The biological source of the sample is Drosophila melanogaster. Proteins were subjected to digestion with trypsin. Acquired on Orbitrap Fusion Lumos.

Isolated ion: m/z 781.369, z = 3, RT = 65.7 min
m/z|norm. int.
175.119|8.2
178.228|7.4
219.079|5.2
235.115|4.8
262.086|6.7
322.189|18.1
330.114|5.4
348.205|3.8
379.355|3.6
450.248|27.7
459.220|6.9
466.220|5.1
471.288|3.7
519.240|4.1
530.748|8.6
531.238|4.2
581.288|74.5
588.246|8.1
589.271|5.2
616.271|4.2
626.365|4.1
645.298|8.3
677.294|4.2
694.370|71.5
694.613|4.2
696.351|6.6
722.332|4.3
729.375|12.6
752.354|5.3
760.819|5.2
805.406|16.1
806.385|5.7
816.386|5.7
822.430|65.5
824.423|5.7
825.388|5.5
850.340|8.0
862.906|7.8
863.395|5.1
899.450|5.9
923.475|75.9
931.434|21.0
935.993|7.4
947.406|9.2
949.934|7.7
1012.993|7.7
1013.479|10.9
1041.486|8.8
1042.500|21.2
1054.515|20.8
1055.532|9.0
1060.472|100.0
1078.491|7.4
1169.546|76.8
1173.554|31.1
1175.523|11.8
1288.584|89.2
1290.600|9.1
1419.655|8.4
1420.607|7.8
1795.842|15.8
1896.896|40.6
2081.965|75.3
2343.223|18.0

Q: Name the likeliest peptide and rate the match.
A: IPHFAYSDEIDMTQLMQFR
Reliability: high, 99%

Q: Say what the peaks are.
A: 175.119 -> y(1), 322.189 -> y(2), 348.205 -> b(3), 450.248 -> y(3), 466.220 -> b(8)(2+), 519.240 -> y(8)-NH3(2+), 530.748 -> b(9)(2+), 581.288 -> y(4), 694.370 -> y(5), 729.375 -> b(6), 805.406 -> y(6)-NH3, 822.430 -> y(6), 923.475 -> y(7), 931.434 -> b(8), 1054.515 -> y(8), 1060.472 -> b(9), 1169.546 -> y(9), 1173.554 -> b(10), 1288.584 -> b(11)